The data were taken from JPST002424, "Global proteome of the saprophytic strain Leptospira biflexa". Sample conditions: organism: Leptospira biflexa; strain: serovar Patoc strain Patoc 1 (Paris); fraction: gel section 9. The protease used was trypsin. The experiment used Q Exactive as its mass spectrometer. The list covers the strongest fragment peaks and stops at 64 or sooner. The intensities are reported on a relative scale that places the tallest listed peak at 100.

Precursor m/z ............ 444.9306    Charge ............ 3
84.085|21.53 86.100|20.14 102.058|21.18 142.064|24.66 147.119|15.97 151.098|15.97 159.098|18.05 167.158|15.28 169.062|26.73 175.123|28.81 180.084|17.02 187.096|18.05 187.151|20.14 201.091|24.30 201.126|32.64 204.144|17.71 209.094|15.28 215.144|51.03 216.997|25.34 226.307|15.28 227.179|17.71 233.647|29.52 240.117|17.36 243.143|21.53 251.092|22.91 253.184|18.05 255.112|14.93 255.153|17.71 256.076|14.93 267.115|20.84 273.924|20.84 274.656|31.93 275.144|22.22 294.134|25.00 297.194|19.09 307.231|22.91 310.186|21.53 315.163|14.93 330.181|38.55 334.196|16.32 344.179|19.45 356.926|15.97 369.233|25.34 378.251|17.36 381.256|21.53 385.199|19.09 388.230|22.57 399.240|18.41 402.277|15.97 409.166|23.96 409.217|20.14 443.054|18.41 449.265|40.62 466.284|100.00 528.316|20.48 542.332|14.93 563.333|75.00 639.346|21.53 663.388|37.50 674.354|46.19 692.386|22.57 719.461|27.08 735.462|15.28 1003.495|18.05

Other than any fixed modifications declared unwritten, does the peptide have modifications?
None to report.

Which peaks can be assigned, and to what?
  466.284 y4
  563.333 y5
  215.144 a2
  449.265 y4-NH3
  233.647 y4^2
  175.123 y1
  369.233 y3
  692.386 y6
  243.143 b2
  102.058 immonium E
  528.316 b5
  86.100 immonium L/I
  255.153 y2-NH3

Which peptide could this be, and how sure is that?
LEVVSLEPPPPR (0.99)

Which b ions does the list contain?
b2 and b5.